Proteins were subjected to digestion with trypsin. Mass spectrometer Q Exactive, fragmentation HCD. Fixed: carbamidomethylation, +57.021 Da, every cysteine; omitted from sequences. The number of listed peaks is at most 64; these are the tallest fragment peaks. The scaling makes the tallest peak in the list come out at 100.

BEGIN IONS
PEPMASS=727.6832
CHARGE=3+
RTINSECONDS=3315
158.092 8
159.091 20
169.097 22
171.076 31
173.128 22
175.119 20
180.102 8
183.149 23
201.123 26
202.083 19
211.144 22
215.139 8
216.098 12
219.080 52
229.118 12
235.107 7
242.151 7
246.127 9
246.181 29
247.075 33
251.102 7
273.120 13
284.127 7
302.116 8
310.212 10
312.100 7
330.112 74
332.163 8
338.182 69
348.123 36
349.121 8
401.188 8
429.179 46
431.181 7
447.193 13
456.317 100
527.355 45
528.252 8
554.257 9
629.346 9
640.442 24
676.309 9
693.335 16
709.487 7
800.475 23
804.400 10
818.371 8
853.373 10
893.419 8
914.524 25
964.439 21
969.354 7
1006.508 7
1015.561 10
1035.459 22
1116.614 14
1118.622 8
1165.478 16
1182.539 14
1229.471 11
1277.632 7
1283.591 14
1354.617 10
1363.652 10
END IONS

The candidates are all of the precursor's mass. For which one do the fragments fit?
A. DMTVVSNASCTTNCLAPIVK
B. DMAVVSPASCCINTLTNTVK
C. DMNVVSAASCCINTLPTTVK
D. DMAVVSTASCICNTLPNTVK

Final answer: A, DMTVVSNASCTTNCLAPIVK.

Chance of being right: 0.99
Interpreted peaks: 169.097 (int. AP) | 173.128 (int. TV-CO) | 183.149 (int. PI-CO) | 201.123 (int. TV) | 202.083 (int. SN) | 211.144 (int. PI) | 216.098 (int. TN) | 219.080 (a2) | 246.181 (y2) | 247.075 (b2) | 273.120 (int. SNA) | 310.212 (int. PIV) | 330.112 (b3-H2O) | 332.163 (int. MTV) | 348.123 (b3) | 349.121 (int. SCT) | 429.179 (b4-H2O) | 447.193 (b4) | 456.317 (y4) | 527.355 (y5) | 528.252 (b5-H2O) | 640.442 (y6) | 800.475 (y7) | 818.371 (b8) | 914.524 (y8) | 1015.561 (y9) | 1116.614 (y10) | 1363.652 (y12)